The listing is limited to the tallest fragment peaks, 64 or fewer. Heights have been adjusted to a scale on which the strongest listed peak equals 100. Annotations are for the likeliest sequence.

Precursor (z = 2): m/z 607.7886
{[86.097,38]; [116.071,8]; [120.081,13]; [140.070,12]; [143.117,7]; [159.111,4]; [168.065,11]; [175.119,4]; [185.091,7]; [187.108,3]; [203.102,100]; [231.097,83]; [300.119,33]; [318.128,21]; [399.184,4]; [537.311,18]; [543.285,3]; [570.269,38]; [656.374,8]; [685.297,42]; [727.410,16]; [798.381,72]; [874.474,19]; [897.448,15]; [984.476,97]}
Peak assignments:
Imm-L/I 86.097
SV-CO internal 159.111
y1 175.119
SV internal 187.108
a2 203.102
b2 231.097
b3-H2O 300.119
b3 318.128
b4-H2O 399.184
y4 570.269
y5 685.297
y6 798.381
y7 897.448
y8 984.476
Rank 1: TESVLDYMTR (prob. 0.99)
Error: -1.8 ppm
Protein's organism: Pseudomonas putida
Observed mass: 1213.563 Da
Residues the ladder does not order: T1-E2, Y7-T9

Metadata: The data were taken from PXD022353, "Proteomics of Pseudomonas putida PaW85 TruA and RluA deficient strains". Organism: Pseudomonas putida KT2440. The protein sample was treated with trypsin for digestion. Mass spectrometer used: LTQ Orbitrap XL.